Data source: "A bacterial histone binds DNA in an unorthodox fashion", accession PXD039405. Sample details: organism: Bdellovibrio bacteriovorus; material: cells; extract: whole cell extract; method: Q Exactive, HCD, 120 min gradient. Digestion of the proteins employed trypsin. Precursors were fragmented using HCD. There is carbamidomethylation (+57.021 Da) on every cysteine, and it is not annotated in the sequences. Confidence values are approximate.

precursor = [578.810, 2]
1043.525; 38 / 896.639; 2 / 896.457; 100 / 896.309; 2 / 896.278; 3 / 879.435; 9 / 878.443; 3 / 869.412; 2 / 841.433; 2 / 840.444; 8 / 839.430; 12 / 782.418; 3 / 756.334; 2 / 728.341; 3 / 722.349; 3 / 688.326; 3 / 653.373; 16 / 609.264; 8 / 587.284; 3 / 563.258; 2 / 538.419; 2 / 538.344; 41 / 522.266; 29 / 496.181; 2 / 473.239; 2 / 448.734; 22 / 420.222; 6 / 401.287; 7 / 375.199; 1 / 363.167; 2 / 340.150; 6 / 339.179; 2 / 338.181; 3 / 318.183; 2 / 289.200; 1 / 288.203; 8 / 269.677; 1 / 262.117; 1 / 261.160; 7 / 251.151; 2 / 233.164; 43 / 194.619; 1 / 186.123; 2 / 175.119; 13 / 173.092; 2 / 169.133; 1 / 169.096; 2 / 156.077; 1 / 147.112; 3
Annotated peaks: y1 at 175.119; y2 at 288.203; y3 at 401.287; y4 at 538.344; y5 at 653.373; y6 at 782.418; y7 at 839.430; y7++ at 420.222; y8 at 896.457; y8++ at 448.734; y9 at 1043.525; y9++ at 522.266; b2 at 261.160; b3 at 318.183; b4 at 375.199; b7 at 756.334; b8 at 869.412; y8-H2O at 878.443; y8-NH3 at 879.435; a2 at 233.164; a7 at 728.341; internal HI at 251.151; internal FGG at 262.117
First choice: IFGGEDHIIR
Certainty: almost certain, 99%
Molecular formula: C52H81N15O15; Calculated mass: 1155.6037 Da; Share of listed intensity explained: 85%; Cleavages seen: 9 of 9; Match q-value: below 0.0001; Neutral mass: 1155.605 Da